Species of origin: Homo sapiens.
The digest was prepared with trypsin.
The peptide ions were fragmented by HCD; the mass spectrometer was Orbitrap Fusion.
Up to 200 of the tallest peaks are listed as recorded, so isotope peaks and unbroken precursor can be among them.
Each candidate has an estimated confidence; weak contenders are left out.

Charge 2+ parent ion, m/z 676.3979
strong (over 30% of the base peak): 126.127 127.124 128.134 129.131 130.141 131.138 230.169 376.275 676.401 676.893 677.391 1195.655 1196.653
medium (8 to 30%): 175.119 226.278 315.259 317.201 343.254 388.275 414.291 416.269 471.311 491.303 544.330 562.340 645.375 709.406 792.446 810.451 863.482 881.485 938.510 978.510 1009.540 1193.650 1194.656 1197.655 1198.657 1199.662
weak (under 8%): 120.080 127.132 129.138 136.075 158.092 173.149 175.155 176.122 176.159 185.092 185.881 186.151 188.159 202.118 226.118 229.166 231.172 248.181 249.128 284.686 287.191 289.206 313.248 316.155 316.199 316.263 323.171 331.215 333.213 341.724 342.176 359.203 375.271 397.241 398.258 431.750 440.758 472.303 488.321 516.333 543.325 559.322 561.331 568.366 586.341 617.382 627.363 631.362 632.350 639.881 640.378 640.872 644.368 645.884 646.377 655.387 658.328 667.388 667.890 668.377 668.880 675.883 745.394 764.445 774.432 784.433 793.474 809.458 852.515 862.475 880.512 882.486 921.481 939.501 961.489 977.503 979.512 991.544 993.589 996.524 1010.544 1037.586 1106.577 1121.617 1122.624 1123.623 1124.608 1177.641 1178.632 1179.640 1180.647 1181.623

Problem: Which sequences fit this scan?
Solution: [+229.1629]-LAGPPQSLPSR
Estimated confidence: confident, 99%

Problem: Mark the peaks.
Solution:
128.134 → tag reporter
127.124 → tag reporter
126.127 → tag reporter
230.169 → cleaved tag
130.141 → tag reporter
129.131 → tag reporter
131.138 → tag reporter
676.401 → precursor++
938.510 → y9
1009.540 → y10
175.119 → y1
343.254 → b1
471.311 → b3
315.259 → a1
863.482 → b7-NH3
881.485 → y8
414.291 → b2
342.176 → y3-NH3
880.512 → b7
129.138 → tag reporter
1010.544 → y10 isotope
921.481 → y9-NH3
359.203 → y3
993.589 → b8
793.474 → b6
882.486 → y8 isotope
127.132 → tag reporter
667.890 → precursor-NH3++
231.172 → cleaved tag isotope
784.433 → y7
852.515 → a7
158.092 → y1-NH3
667.388 → precursor-H2O++
176.122 → y1 isotope
991.544 → y10-H2O
568.366 → b4
559.322 → y5
323.171 → PPQ internal
316.263 → a1 isotope
226.118 → AGP internal